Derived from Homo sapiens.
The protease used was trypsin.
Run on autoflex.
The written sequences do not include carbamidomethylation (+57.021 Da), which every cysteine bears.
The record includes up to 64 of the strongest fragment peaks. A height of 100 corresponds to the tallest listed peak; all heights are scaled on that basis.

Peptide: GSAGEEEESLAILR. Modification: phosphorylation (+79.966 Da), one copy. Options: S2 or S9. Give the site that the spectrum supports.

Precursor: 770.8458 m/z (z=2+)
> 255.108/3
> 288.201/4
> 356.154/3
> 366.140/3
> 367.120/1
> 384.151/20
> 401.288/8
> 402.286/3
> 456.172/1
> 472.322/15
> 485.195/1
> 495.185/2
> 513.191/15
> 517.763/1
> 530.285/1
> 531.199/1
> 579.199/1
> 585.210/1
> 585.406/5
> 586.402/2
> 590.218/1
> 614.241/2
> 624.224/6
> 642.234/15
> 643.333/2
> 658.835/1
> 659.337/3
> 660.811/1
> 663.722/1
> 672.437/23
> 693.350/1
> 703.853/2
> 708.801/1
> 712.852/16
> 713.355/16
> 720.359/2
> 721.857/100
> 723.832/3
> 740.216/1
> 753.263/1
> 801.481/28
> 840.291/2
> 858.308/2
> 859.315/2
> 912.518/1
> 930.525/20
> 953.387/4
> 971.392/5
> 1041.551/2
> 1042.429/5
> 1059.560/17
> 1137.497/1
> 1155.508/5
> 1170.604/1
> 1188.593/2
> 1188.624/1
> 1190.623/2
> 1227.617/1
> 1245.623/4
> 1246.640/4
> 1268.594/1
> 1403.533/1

ion(s): y6 at 672.437, y7 at 801.481 and y8 at 930.525 | fits: S2 | does not fit: S9. The modification is on S2: GS[Phospho]AGEEEESLAILR.

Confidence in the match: 0.99
Peak annotations: 721.857 (precursor-H3PO4++), 801.481 (y7), 672.437 (y6), 930.525 (y8), 384.151 (b5-H3PO4), 1059.560 (y9), 642.234 (b7-H3PO4), 472.322 (y4), 513.191 (b6-H3PO4), 401.288 (y3), 585.406 (y5), 971.392 (b10-H3PO4), 1042.429 (b11-H3PO4), 1155.508 (b12-H3PO4), 288.201 (y2), 1245.623 (y11), 255.108 (b4-H3PO4), 1041.551 (y9-H2O), 858.308 (b9-H3PO4), 658.835 (y12++), 740.216 (b7), 530.285 (y9++), 1227.617 (y11-H2O), 1188.624 (y10), 912.518 (y8-H2O), 1170.604 (y10-H2O), 1268.594 (b13-H3PO4), 693.350 (y13-H3PO4++)